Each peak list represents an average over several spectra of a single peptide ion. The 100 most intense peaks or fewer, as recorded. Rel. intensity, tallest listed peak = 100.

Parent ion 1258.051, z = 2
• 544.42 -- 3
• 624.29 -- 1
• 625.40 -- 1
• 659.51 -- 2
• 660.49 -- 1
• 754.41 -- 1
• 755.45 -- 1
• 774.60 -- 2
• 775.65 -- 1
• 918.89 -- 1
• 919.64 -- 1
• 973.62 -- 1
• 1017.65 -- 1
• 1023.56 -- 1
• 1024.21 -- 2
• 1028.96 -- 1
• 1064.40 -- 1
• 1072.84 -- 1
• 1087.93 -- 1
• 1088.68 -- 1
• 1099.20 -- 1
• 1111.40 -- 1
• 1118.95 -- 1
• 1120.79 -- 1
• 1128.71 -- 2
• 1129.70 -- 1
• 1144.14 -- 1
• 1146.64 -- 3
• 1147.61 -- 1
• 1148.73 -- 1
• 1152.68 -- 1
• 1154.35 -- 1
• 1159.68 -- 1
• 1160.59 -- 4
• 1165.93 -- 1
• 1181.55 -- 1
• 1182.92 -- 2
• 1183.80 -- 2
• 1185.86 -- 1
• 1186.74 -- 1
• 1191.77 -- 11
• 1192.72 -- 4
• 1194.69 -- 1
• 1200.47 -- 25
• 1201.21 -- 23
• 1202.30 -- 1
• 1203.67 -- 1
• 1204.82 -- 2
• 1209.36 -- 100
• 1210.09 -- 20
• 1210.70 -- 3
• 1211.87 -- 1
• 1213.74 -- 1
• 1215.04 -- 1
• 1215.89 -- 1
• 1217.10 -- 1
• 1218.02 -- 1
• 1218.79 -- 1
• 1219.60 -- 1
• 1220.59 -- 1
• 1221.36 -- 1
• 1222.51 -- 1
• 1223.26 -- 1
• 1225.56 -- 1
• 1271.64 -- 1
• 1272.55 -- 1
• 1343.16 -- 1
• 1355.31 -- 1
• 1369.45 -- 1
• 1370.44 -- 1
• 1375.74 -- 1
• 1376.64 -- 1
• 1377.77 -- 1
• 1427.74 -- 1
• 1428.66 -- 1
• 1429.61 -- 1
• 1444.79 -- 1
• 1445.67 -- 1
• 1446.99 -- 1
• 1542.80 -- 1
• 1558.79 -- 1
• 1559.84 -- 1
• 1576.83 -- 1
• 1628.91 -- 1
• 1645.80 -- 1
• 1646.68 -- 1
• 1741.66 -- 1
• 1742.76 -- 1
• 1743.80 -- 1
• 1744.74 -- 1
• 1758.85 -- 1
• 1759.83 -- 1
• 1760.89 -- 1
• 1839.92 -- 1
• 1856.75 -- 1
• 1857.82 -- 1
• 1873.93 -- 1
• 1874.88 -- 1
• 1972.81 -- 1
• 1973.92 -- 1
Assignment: NQESSILSNS(ph)NDEQDDDKKLR
Confidence: very weak
Lower-ranked matches: NQESSILS(ph)NSNDEQDDDKKLR [very weak]; NQES(ph)SILSNSNDEQDDDKKLR [very weak]; NQESS(ph)ILSNSNDEQDDDKKLR [very weak]
The fragments leave the site open.
Ions assigned (top candidate): y4 (544.42) | y5 (659.51) | y5 isotope (660.49) | y6 (774.60) | y6 isotope (775.65) | y9 (1146.64) | y9 isotope (1147.61) | y20++ (1201.21) | parent-H3PO4++ (1209.36) | b12-H3PO4 (1271.64) | y13-H3PO4 (1558.79) | y13-H3PO4 isotope (1559.84) | y14-H3PO4 (1645.80) | y14-H3PO4 isotope (1646.68)

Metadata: The sample was sourced from Plasmodium falciparum. Ion dissociation was performed by CID. Fragment masses are of low resolution, good to about 0.5 m/z.